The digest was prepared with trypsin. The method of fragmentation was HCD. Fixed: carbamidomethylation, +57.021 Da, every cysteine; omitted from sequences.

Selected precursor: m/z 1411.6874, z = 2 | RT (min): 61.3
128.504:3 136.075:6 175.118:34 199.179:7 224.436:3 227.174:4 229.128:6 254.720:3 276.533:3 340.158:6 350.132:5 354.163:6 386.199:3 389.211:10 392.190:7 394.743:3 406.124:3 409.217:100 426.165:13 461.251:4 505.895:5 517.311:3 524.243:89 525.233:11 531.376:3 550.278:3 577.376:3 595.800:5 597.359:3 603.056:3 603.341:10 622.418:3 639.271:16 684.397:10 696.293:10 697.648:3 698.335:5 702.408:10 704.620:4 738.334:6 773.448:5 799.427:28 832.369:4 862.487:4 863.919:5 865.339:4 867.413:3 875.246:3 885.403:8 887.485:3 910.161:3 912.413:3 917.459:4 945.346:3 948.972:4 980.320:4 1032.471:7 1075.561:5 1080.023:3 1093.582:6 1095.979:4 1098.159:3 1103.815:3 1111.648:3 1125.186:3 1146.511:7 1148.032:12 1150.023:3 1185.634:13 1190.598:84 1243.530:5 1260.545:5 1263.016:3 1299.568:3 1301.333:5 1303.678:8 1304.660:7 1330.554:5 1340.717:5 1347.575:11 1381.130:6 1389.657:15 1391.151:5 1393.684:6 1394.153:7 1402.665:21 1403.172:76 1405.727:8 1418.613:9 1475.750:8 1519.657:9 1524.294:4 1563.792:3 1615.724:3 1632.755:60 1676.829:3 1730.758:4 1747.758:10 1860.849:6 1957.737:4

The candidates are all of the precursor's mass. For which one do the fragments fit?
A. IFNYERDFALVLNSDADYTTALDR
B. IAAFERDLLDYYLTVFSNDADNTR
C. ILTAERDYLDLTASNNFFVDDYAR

It is C, ILTAERDYLDLTASNNFFVDDYAR. The counts of b and y ions that match are 1 for A, 1 for B and 24 for C.

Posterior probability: 99%
Labelled peaks: immonium Y 136.075 | y1 175.118 | a2 199.179 | b2 227.174 | y2-NH3 229.128 | int. DYA 350.132 | y3-NH3 392.190 | y3 409.217 | y4 524.243 | y5 639.271 | b6 684.397 | y6 738.334 | b7 799.427 | y7 885.403 | y8 1032.471 | b9 1075.561 | y9 1146.511 | y19++ 1148.032 | b10 1190.598 | y10-NH3 1243.530 | y10 1260.545 | b11 1303.678 | y11-NH3 1330.554 | y11 1347.575 | parent-H2O++ 1402.665 | parent-NH3++ 1403.172 | y12 1418.613 | b13 1475.750 | y13 1519.657 | y14-NH3 1615.724 | y14 1632.755 | b15 1676.829 | y15-NH3 1730.758 | y15 1747.758 | y16 1860.849